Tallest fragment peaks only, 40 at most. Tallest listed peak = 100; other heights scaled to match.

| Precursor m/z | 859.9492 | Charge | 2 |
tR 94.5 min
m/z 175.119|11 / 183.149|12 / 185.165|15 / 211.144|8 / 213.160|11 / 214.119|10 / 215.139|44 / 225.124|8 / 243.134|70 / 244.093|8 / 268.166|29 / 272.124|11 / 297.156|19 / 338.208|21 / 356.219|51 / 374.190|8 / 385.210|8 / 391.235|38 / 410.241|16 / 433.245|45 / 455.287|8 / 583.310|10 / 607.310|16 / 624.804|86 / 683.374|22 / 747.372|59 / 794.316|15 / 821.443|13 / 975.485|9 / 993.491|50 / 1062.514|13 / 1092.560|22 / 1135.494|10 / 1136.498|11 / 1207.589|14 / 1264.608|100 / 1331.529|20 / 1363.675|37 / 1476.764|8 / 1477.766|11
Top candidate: EILVGDVGDTITDPFK - 99%
Molecular formula: C77H123N17O27; Calculated mass: 1717.8774 Da; Mass error: +3.7 ppm; Matched intensity: 58%; Bonds covered: 9 of 15; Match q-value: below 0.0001; Protein match: Destrin (Dstn, G3GVX2); Taxon: Cricetulus griseus; Order not shown by the fragments: E1-I2, G8-D9, T10-I11, T12-D13, P14-K16
Explained peaks: 185.17 int(LV-CO); 213.16 int(LV); 215.14 a2; 225.12 b2-H2O; 243.13 b2; 272.12 int(VGD); 338.21 b3-H2O; 356.22 b3; 385.21 int(LVGD); 391.24 y3; 455.29 b4; 607.31 y5; 821.44 y7; 975.49 y9-H2O; 993.49 y9; 1092.56 y10; 1207.59 y11; 1264.61 y12; 1363.68 y13; 1476.76 y14; 1477.77 y14 iso1
Likely also present: VYC[Carbamidomethyl]ENQPMLPIGLSDIPGEAM[Oxidation]VK (3+, m/z 859.76): 747.37 y7; 794.32 b6; 1062.51 y10; 1135.49 b9

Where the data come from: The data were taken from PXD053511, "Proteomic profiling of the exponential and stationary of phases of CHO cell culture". The specimen is from Cricetulus griseus. Recorded for this sample: strain: CHO-K1GS (non-antibody producing); material: cell pellet; medium: CD FortiCHO with 4 mM L-glutamine; treatment: cycloheximide before harvest; dose: 100 µg/ml for 5 min; time: 96 h (exponential phase). Digest: trypsin. Which instrument and fragmentation? Orbitrap Eclipse and HCD.